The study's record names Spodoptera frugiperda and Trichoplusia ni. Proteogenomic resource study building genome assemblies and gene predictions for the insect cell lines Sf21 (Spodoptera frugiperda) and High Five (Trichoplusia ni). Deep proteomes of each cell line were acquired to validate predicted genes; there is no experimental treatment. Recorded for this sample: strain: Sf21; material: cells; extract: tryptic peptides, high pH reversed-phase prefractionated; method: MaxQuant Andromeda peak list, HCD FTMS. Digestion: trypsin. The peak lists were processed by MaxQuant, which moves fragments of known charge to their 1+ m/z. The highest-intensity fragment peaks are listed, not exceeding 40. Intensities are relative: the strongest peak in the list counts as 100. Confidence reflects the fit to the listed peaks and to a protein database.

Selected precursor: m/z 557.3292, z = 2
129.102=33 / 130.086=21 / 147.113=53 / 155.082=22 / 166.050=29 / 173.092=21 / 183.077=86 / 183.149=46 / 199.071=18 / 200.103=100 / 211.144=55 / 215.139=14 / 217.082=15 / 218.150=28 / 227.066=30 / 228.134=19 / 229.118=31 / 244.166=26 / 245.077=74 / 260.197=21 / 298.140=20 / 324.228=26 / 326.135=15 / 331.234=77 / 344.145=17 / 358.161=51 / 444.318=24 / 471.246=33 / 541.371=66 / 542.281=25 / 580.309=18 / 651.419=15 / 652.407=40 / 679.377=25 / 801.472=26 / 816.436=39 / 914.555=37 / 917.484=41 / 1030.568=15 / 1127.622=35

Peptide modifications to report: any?
No, none.

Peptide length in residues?
Its length is 10 residues.

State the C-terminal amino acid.
The residue is lysine (K).

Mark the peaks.
y1 +K at 147.113, y2 +L at 260.197, y3 +A at 331.234, y4 +I at 444.318, y7 +DEL at 801.472, y8 +L at 914.555, b2 +AQ at 200.103, y1-H2O at 129.102, y1-NH3 at 130.086, b2-NH3 at 183.077, internal LDE at 358.161, internal LDEL at 471.246

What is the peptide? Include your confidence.
AQLDELIALK
Reliability: very high, 99%
Could also be: -

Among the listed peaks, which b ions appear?
b2.